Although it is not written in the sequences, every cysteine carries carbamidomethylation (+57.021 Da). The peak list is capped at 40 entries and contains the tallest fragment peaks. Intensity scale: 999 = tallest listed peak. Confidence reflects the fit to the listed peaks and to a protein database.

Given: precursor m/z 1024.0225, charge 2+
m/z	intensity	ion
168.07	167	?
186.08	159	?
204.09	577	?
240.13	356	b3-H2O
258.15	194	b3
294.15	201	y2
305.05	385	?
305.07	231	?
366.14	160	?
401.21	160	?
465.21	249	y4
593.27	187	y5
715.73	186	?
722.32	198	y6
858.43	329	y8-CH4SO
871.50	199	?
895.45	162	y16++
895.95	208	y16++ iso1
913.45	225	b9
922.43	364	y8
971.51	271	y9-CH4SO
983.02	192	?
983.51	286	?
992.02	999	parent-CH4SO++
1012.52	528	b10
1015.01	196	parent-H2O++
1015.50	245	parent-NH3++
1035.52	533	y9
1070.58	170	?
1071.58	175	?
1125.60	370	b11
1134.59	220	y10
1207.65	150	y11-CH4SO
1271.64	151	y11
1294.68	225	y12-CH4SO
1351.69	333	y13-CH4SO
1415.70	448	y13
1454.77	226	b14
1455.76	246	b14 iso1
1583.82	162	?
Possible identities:
* GSIFNLGSHVLSLEQGNM(+15.99)K, probability 99%
PTMs: oxidation on M18
Formula: C88H143N25O29S
Calculated monoisotopic mass: 2046.0204 Da
Explained intensity: 71%
Backbone bonds with an ion: 10 of 18
Source protein: Pregnancy zone protein (Pzp, Q61838)
Protein positions: 502-520
Observed mass: 2046.030 Da
Order not fixed by the main ion series: G1-I3, F4-L6, G7-S8, S12-L13, G16-N17, M18-K19

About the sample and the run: Sampled organism(s): Mus musculus. Recorded for this sample: material: cerebrospinal fluid. Proteolysis: trypsin. For these measurements the instrument was Q Exactive HF and fragmentation was done by HCD.